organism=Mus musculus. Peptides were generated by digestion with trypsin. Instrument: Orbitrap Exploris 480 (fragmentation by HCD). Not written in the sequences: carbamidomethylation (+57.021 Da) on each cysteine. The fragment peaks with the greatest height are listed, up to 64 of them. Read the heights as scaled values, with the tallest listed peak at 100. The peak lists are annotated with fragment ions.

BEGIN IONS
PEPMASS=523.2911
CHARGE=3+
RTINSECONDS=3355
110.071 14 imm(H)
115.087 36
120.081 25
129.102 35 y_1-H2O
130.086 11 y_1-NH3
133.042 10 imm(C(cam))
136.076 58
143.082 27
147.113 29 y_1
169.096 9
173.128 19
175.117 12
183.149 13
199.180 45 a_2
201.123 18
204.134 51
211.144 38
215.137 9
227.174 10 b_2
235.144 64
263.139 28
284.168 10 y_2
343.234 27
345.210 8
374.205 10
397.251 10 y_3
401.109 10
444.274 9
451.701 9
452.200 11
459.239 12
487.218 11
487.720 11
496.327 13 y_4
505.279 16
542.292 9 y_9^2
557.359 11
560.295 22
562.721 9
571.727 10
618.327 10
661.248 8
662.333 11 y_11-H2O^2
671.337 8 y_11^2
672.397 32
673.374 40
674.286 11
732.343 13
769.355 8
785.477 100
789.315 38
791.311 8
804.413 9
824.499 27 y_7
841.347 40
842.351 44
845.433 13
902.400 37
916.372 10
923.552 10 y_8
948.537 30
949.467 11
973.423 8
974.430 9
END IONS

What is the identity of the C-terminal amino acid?
Lysine [K].

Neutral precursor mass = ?
1566.851 Da. Working: subtract the proton mass 1.00728 from the m/z, then multiply by 3.

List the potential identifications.
LIEECVSQIVLHK
Probability: 99%
Other contenders: none found

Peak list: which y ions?
y1, y2, y3, y4, y7, y8, y9 and y11.

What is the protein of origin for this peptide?
Protein diaphanous homolog 1 (Diaph1, O08808), residues 424 to 436.